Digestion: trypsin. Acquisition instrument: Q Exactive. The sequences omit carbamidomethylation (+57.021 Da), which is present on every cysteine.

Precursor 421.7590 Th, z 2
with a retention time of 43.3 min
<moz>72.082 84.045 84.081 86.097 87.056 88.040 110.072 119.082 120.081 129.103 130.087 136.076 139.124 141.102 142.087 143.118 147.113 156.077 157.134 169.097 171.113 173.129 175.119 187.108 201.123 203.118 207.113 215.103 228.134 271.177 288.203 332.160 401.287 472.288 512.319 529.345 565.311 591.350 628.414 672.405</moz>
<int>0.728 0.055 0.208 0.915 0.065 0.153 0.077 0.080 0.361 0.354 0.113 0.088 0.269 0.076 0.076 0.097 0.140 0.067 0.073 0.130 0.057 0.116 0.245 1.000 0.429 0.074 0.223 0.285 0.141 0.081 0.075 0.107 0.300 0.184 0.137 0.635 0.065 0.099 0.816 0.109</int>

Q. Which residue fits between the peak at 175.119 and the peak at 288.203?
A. Between the peaks lies a gap of 113.084, matching leucine or isoleucine (L/I), for which the residue mass is 113.084.

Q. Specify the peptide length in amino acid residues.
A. Number of residues: 7.

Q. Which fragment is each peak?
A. {"175.119": "y1", "288.203": "y2", "401.287": "y3", "529.345": "y4", "628.414": "y5", "215.103": "b2", "271.177": "y2-NH3", "512.319": "y4-NH3", "88.040": "a1", "187.108": "a2", "228.134": "int VQ", "72.082": "immonium V", "84.045": "immonium Q-NH3", "86.097": "immonium L/I"}

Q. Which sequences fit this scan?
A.
- DVVQIIR, firm

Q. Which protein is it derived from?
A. PSP1 C-terminal domain protein (TPHV1_80048, A0A0B7H230, Treponema phagedenis), residues 93 to 99 (other genes whose proteins hold it: 1).

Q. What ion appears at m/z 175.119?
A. The peak at m/z 175.119 is assigned to y1, which represents the last residue (R), charge 1+.

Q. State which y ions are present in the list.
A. y1, y2, y3, y4 and y5.

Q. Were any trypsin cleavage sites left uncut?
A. Missed cleavages: none.